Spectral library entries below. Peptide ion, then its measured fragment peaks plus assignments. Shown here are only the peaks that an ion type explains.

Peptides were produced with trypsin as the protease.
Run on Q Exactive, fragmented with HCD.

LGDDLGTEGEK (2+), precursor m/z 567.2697
143.117=107 [a2]  147.112=116 [y1]
171.112=212 [b2]  258.143=39 [a3]
276.155=35 [y2]  286.139=176 [b3]
288.081=168 [int GDD]  315.167=42 [y3-H2O]
333.175=275 [y3]  401.167=172 [b4]
462.220=164 [y4]  563.266=176 [y5]
602.280=122 [y6-H2O]  620.285=986 [y6]
733.370=386 [y7]  848.400=294 [y8]
963.421=382 [y9]  1002.440=143 [y10-H2O]
1020.443=999 [y10]
P(correct): 0.99

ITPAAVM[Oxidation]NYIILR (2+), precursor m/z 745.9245
141.102=315 [int PA-CO]  158.093=38 [y1-NH3]
169.097=373 [int PA]  171.112=46 [int AV]
175.119=163 [y1]  187.144=244 [a2]
197.127=31 [b2-H2O]  215.138=139 [b2]
401.287=160 [y3]  486.237=46 [int PAAVM[Oxidation]]
514.374=62 [y4]  638.865=266 [y11²⁺]
639.361=277 [y11²⁺ iso1]  677.435=61 [y5]
791.472=387 [y6]  1091.590=42 [y9-NH3]
1108.619=999 [y9]  1179.654=515 [y10]
1276.706=566 [y11]
P(correct): 0.99

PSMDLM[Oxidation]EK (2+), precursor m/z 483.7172
147.112=198 [y1]  157.097=382 [a2]
167.081=87 [b2-H2O]  185.092=338 [b2]
258.145=209 [y2-H2O]  276.155=235 [y2]
298.123=38 [b3-H2O]  334.107=188 [int SMD]
359.192=185 [y3-CH4SO]  423.191=187 [y3]
431.160=85 [b4]  451.715=54 [parent-CH4SO²⁺]
472.278=249 [y4-CH4SO]  536.276=238 [y4]
587.304=85 [y5-CH4SO]  651.302=239 [y5]
718.347=434 [y6-CH4SO]  782.345=223 [y6]
805.375=999 [y7-CH4SO]  869.370=718 [y7]
P(correct): 0.99

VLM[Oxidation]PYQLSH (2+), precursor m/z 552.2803
156.077=411 [y1]  185.165=799 [a2]
201.124=80 [int LS]  213.160=759 [b2]
225.099=117 [y2-H2O]  243.109=299 [y2]
245.097=54 [int M[Oxidation]P]  261.126=291 [int LM[Oxidation]]
292.129=73 [int YQ]  296.198=248 [b3-CH4SO]
356.193=348 [y3]  360.195=260 [b3]
372.686=100 [y6²⁺]  389.181=758 [int PYQ]
414.207=297 [y7-CH4SO²⁺]  446.206=149 [y7²⁺]
467.225=246 [y4-NH3]  484.251=152 [y4]
502.265=135 [int PYQL]  589.299=141 [int PYQLS]
647.320=160 [y5]  744.368=999 [y6]
827.407=155 [y7-CH4SO]  891.411=138 [y7]
P(correct): 0.99

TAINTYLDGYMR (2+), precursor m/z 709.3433
145.097=329 [a2]  173.092=664 [b2]
175.119=317 [y1]  289.132=100 [y2-NH3]
526.245=999 [y4]  641.280=350 [y5]
754.358=641 [y6]  917.412=609 [y7]
1018.460=486 [y8]  1115.500=346 [y9-NH3]
1132.507=820 [y9]  1245.583=154 [y10]
P(correct): 0.99